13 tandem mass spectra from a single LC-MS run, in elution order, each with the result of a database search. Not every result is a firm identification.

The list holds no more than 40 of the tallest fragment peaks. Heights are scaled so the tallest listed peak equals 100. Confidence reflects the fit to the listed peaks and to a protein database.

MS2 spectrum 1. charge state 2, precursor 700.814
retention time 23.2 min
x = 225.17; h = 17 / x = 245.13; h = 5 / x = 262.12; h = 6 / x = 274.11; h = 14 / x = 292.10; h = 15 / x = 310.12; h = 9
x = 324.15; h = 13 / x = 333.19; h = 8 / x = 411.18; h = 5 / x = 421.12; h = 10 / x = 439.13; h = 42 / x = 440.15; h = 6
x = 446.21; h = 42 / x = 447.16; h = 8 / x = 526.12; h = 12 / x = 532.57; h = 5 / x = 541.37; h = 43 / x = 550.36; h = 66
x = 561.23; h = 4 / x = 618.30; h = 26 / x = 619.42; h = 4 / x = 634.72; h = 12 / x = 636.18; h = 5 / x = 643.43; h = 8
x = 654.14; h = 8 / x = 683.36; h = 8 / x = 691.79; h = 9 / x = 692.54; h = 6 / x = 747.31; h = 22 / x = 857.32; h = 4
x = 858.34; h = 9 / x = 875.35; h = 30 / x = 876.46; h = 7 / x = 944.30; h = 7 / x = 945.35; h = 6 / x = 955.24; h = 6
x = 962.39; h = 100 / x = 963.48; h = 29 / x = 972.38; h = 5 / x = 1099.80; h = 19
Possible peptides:
1. DWHSQEGDIASR 99%
Fragment assignments: y9+ (962.39) | y10++ (550.36) | y10-H2O++ (541.37) | b3+ (439.13) | y4+ (446.21) | y8+ (875.35) | y9+ 13C (963.48) | y6+ (618.30) | y7+ (747.31) | a2+ (274.11) | b4+ (526.12) | b3-H2O+ (421.12) | y8-NH3+ (858.34) | precursor-H2O++ (691.79) | y6++ (310.12) | y3+ (333.19) | y11++ (643.43) | b5+ (654.14) | y4+ 13C (447.16) | y8+ 13C (876.46) | y9-H2O+ (944.30) | y2+ (262.12) | b8+ (955.24) | b3+ 13C (440.15) | b5-H2O+ (636.18) | y2-NH3+ (245.13) | a3+ (411.18) | y6+ 13C (619.42) | y8-H2O+ (857.32) | y5+ (561.23)

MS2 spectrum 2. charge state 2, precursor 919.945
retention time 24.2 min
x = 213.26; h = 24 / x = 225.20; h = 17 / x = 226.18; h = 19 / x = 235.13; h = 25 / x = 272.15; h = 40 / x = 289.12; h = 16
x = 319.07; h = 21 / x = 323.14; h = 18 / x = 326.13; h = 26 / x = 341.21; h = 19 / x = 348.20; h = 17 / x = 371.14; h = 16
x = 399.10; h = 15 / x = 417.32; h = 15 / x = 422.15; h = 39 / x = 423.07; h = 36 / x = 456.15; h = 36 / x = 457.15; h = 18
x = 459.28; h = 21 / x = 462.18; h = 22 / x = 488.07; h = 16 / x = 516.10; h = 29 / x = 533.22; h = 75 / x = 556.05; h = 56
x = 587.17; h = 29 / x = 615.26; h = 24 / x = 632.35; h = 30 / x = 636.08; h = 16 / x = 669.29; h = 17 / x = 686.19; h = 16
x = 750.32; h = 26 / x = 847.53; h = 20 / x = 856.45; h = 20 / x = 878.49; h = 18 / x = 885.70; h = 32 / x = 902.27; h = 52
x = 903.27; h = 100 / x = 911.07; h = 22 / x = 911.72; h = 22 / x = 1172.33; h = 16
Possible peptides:
1. KPDLTLEEQAEEHGDK 90%
Fragment assignments: y4+ (456.15) | precursor-H2O++ (911.07) | precursor-NH3++ (911.72) | y3+ (319.07) | b3+ (341.21) | b2+ (226.18) | b3-H2O+ (323.14)

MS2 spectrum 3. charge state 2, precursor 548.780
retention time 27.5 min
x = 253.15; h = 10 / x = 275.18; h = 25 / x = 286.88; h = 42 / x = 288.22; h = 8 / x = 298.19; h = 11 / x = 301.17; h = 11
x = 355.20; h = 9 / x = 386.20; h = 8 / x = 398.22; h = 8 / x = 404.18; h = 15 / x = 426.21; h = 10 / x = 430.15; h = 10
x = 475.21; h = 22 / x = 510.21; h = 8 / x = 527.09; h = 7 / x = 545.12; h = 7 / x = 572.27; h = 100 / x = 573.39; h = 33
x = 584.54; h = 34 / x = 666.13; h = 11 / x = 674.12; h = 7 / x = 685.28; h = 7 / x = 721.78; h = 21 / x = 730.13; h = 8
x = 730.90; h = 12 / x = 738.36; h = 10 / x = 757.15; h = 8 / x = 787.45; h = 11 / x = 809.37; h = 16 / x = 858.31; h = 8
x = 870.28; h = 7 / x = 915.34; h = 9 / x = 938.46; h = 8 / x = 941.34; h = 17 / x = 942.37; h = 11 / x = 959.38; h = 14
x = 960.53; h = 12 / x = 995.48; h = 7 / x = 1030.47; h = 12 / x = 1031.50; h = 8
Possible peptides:
1. TGEADLTYVK 90%
Fragment assignments: y7+ (809.37) | y6+ (738.36) | y4+ (510.21) | b3+ (288.22) | y8+ (938.46) | y9+ (995.48)

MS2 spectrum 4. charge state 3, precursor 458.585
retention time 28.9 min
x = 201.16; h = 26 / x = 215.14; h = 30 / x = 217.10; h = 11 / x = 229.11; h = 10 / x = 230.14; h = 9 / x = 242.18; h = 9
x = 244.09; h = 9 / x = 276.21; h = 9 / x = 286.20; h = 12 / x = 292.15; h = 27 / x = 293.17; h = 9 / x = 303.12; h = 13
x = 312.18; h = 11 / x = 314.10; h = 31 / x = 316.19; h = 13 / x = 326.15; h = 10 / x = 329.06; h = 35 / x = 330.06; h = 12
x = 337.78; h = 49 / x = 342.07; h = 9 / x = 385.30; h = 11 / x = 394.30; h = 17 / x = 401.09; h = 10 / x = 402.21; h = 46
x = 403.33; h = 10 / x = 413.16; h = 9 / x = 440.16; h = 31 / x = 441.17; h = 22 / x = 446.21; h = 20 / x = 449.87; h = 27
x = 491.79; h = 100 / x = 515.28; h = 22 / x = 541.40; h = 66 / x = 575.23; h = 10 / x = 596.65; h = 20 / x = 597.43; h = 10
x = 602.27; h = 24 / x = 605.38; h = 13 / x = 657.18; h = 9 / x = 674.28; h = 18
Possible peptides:
1. VTDITNQSIVQR 99%
Fragment assignments: y3+ (402.21) | b2+ (201.16) | y5+ (602.27) | y4+ (515.28) | b3+ (316.19) | y2+ (303.12) | y3+ 13C (403.33)

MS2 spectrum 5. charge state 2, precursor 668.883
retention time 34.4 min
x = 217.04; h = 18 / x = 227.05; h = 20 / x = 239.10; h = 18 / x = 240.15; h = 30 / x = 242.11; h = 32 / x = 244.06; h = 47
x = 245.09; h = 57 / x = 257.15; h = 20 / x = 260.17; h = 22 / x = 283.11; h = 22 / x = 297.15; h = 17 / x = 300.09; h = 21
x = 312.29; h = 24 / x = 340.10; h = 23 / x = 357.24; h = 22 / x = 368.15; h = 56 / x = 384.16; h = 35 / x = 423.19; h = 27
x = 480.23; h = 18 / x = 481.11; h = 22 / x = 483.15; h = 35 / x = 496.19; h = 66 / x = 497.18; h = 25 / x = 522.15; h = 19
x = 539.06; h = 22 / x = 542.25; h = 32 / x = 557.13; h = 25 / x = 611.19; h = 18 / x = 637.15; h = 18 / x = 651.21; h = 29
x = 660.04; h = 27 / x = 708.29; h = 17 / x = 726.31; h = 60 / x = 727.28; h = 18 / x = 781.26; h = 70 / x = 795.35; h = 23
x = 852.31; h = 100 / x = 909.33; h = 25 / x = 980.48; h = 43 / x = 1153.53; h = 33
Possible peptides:
1. QQQLIPSAQVPK 90%
Fragment assignments: y7+ (726.31) | b3-NH3+ (368.15) | y2+ (244.06) | y5+ (542.25) | b2-NH3+ (240.15) | precursor-H2O++ (660.04) | b7+ (795.35) | b4-NH3+ (481.11) | a3+ (357.24) | b2+ (257.15) | y2-NH3+ (227.05) | b4-H2O+ (480.23) | y7+ 13C (727.28) | b2-H2O+ (239.10) | b5+ (611.19) | b6+ (708.29)

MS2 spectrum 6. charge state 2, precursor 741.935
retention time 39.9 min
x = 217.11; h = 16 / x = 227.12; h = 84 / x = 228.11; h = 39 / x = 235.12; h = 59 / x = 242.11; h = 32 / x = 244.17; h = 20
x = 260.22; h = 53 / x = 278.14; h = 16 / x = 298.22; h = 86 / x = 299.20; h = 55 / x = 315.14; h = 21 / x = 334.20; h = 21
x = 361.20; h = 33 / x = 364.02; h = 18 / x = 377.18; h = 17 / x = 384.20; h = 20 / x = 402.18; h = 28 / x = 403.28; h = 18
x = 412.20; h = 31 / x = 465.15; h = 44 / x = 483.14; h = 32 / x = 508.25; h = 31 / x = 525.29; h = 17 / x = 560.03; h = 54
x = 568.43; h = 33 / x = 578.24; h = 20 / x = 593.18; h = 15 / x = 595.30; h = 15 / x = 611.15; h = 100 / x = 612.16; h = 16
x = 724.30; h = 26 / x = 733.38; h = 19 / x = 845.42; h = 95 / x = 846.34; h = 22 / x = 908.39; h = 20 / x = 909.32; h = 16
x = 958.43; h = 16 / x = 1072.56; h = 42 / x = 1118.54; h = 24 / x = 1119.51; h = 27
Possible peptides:
1. LIAINIPHPHVMK 99%
Fragment assignments: y5+ (611.15) | y7+ (845.42) | b3+ (298.22) | b2+ (227.12) | y2-H2O+ (260.22) | y9+ (1072.56) | b5-NH3+ (508.25) | y7+ 13C (846.34) | b5+ (525.29) | y3+ (377.18) | y8+ (958.43) | y2+ (278.14) | y5+ 13C (612.16) | y10++ or y5-H2O+ (593.18)

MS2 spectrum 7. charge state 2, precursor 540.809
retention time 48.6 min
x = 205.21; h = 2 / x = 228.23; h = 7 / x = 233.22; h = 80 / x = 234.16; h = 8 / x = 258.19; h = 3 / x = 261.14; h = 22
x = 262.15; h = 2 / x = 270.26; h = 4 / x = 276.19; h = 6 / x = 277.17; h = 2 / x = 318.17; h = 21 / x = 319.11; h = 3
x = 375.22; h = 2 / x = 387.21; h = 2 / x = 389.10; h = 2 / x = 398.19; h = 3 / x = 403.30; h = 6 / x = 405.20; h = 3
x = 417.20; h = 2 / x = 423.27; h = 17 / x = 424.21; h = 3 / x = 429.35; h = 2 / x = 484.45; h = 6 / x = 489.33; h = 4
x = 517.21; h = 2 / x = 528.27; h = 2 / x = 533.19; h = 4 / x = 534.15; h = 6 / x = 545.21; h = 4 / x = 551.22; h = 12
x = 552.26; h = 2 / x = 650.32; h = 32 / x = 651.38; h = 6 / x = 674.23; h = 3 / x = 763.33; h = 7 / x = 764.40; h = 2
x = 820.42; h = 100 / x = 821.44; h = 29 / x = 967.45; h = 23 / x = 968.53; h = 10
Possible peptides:
1. LFGIVQFEK 99%
Fragment assignments: y7+ (820.42) | a2+ (233.22) | y5+ (650.32) | y7+ 13C (821.44) | y8+ (967.45) | b2+ (261.14) | b3+ (318.17) | y3+ (423.27) | y4+ (551.22) | y8+ 13C (968.53) | y6+ (763.33) | y4-NH3+ (534.15) | y5+ 13C (651.38) | y8++ (484.45) | y4-H2O+ (533.19) | y2-H2O+ (258.19) | y3-H2O+ (405.20) | y3+ 13C (424.21) | y4+ 13C (552.26) | y6+ 13C (764.40)

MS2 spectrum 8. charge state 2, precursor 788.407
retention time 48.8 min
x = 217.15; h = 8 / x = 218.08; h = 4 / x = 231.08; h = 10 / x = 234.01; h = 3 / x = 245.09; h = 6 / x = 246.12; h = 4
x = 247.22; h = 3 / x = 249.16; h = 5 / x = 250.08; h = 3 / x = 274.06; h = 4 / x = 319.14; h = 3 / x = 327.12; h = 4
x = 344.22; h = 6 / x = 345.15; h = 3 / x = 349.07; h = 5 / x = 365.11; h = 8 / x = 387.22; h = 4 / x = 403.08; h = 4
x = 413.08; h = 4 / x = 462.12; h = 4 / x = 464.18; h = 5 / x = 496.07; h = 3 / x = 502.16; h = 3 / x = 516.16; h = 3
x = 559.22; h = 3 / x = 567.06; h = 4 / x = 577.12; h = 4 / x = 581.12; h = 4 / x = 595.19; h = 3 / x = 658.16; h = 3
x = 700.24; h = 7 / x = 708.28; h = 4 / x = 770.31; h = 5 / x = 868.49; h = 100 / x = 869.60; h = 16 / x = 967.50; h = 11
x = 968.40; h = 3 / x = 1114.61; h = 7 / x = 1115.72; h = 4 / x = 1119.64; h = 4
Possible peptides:
1. LMGC[Carbamidomethyl]FVPAPSEVIR 99%
Fragment assignments: y8+ (868.49) | y8+ 13C (869.60) | y9+ (967.50) | a2+ (217.15) | y10+ (1114.61) | y6+ (700.24) | b2+ (245.09) | y10+ 13C (1115.72) | a3+ (274.06) | a5+ (581.12) | y3+ (387.22) | b6+ (708.28) | b4+ (462.12) | y9+ 13C (968.40) | y4+ (516.16)

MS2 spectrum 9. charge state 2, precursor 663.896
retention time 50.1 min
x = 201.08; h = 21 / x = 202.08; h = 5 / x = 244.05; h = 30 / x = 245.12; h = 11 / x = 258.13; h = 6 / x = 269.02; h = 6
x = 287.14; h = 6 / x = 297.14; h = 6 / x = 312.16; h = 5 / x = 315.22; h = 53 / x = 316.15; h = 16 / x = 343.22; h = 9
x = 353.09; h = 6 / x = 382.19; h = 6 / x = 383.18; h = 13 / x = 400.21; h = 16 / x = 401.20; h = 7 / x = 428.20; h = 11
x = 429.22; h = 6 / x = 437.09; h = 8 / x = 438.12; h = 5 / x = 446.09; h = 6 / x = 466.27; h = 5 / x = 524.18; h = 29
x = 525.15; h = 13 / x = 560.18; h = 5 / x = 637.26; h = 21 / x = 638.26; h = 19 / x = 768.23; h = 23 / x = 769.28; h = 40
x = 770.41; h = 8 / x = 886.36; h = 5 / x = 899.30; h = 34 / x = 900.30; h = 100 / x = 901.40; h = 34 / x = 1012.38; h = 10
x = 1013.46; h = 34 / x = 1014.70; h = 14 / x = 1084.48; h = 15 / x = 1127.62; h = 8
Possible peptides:
1. TVLQNIMLAPVK 50%
2. anything else 50%
Fragment assignments: y9+ (1013.46) | b2+ (201.08) | y3+ (343.22) | b3-NH3+ (297.14)

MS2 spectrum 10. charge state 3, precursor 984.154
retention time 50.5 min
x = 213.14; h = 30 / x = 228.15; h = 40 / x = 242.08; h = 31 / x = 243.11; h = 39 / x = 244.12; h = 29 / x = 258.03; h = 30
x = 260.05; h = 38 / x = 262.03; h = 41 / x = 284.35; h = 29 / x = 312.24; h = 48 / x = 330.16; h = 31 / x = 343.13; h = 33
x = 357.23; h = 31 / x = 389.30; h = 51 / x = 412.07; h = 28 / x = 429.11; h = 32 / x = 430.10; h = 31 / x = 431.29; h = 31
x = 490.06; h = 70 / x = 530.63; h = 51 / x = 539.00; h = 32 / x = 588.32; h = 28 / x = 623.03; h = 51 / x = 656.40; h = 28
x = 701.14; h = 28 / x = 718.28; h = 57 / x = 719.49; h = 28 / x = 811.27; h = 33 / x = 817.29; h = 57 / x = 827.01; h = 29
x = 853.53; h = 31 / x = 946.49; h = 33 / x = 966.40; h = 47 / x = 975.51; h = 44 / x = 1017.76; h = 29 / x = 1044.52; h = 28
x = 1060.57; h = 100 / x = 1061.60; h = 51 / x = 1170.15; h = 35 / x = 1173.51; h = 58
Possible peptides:
1. GFGIGYHFYQGQYTSAINEVLDTNKK 90%
Fragment assignments: y9+ (1060.57) | y4+ (490.06) | y10+ (1173.51) | y7+ (817.29) | y6+ (718.28) | y9+ 13C (1061.60) | y3+ (389.30) | b3+ (262.03) | y8+ (946.49) | y2-NH3+ (258.03) | y5-NH3+ or y16-H2O+++ (588.32) | y6-NH3+ (701.14)

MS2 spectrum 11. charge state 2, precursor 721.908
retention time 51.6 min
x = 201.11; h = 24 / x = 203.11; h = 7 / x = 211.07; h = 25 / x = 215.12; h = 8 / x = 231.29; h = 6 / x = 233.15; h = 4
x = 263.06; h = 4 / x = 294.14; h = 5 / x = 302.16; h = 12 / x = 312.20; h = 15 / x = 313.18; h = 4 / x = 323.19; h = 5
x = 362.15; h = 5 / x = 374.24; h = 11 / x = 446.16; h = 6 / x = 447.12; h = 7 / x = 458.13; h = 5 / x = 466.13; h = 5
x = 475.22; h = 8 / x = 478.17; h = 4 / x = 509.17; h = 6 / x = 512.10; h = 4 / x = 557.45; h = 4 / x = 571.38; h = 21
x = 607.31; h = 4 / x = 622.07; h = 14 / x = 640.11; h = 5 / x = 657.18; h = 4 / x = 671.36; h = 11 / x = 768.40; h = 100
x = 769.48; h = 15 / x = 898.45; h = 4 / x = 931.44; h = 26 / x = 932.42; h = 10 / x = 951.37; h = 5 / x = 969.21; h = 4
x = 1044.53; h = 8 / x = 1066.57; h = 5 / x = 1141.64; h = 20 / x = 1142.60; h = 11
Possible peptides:
1. TVTPLYPPQWLK 99%
Fragment assignments: y6+ (768.40) | y7+ (931.44) | b2+ (201.11) | y9++ (571.38) | y9+ (1141.64) | y6+ 13C (769.48) | y10++ (622.07) | b3+ (302.16) | y9+ 13C (1142.60) | y5+ (671.36) | y7+ 13C (932.42) | y8+ (1044.53) | y3+ (446.16) | y7++ (466.13) | b6-H2O+ (657.18)

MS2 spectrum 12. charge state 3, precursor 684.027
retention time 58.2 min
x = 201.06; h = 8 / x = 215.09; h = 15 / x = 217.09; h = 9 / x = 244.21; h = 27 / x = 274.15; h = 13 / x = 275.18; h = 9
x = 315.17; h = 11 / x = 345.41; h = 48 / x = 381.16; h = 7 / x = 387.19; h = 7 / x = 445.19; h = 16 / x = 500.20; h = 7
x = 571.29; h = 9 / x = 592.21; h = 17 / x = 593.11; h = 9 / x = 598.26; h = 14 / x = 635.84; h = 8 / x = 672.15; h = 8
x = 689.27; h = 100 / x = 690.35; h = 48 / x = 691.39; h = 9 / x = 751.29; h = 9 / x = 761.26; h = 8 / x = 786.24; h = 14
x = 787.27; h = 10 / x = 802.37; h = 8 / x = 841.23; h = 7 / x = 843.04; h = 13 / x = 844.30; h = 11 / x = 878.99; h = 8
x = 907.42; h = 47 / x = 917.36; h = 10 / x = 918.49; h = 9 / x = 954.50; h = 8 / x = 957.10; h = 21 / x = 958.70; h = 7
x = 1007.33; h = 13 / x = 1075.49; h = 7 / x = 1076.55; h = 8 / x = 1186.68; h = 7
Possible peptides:
1. LGDVNVYTISADLPFAQAR 90%
Fragment assignments: y6+ (689.27) | y6+ 13C (690.35) | y6++ (345.41) | y5+ (592.21) | y4+ (445.19) | b6+ (598.26) | b8-H2O+ (844.30) | y8+ (917.36) | y5+ 13C (593.11) | y7+ (802.37) | b7+ (761.26) | y10+ (1075.49) | b7++ (381.16)

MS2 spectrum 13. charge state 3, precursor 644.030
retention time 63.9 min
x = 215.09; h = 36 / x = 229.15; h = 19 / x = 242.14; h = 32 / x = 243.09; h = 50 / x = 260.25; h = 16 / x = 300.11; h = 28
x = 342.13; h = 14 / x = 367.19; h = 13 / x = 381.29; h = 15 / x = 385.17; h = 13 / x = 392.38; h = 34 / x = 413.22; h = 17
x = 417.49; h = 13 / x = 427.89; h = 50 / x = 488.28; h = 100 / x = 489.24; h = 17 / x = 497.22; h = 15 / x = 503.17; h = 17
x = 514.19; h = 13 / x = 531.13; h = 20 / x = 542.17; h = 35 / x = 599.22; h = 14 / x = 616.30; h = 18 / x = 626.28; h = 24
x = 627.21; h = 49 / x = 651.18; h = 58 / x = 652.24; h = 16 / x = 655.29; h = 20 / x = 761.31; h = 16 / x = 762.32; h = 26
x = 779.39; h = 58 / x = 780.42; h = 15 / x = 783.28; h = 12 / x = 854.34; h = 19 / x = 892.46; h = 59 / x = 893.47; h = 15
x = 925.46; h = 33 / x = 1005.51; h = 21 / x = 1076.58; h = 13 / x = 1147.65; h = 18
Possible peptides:
1. IELGEIQAALLQYPMIK 99%
Fragment assignments: y4+ (488.28) | y7+ (892.46) | y5+ (651.18) | y6+ (779.39) | b2+ (243.09) | b8++ (427.89) | a2+ (215.09) | b5+ (542.17) | b7++ (392.38) | b9+ (925.46) | y2-H2O+ (242.14) | y6-NH3+ (762.32) | y8+ (1005.51) | b6+ (655.29) | b8+ (854.34) | y10+ (1147.65) | y4+ 13C (489.24) | y8++ (503.17) | b4+ (413.22) | y6-H2O+ or b14-H2O++ (761.31) | y2+ (260.25) | y5+ 13C (652.24) | y6+ 13C (780.42) | y7+ 13C (893.47) | a4+ (385.17) | y9+ (1076.58) | b7+ (783.28)

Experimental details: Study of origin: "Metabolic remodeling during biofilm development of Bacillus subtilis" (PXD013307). Sample: Bacillus subtilis subsp. subtilis NCIB 3610 = ATCC 6051 = DSM 10. Sample conditions: strain: NCIB 3610; material: pellicle biofilm cells; time: 28 h. The protein sample was treated with trypsin for digestion. Fragmentation = HCD. Fragment m/z values are accurate only to about 0.5.